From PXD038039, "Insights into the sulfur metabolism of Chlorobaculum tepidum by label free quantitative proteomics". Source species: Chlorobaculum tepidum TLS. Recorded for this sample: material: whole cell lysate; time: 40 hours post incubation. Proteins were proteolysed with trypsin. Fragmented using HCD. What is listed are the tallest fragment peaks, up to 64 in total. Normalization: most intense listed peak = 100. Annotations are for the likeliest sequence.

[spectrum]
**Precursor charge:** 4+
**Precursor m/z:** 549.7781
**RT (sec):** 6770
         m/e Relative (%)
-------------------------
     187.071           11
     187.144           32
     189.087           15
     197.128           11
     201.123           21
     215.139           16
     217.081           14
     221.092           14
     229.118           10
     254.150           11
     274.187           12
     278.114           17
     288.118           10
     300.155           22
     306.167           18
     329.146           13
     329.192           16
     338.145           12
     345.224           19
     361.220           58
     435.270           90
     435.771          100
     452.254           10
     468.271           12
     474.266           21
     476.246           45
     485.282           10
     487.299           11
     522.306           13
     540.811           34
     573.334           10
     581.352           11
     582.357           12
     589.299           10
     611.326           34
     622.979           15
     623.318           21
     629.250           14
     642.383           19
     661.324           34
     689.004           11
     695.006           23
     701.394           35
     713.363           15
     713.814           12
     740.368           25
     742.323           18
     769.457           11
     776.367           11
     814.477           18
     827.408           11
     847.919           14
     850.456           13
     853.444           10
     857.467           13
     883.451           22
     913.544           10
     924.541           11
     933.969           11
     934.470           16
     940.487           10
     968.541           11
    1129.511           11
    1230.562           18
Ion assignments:
* 187.144 = a2
* 197.128 = b2-H2O
* 215.139 = b2
* 288.118 = int(DTA)
* 300.155 = int(EGI)
* 306.167 = y5²⁺
* 345.224 = y3
* 474.266 = y4
* 589.299 = y16³⁺
* 611.326 = y5
* 622.979 = y17³⁺
* 623.318 = y17³⁺ iso1
* 661.324 = y18³⁺
* 695.006 = y19³⁺
* 740.368 = y6
* 847.919 = y15²⁺
* 853.444 = y7
* 883.451 = y16²⁺
* 933.969 = y17²⁺
* 934.470 = y17²⁺ iso1
Candidate sequences:
- LTDTAGLREAGEEIEHEGIR: 99%
Monoisotopic mass: 2195.0818 Da | Mass error: +0.7 ppm | Matched intensity: 31% | Backbone bonds with an ion: 10 of 19 | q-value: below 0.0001 | Protein's organism: Chlorobaculum tepidum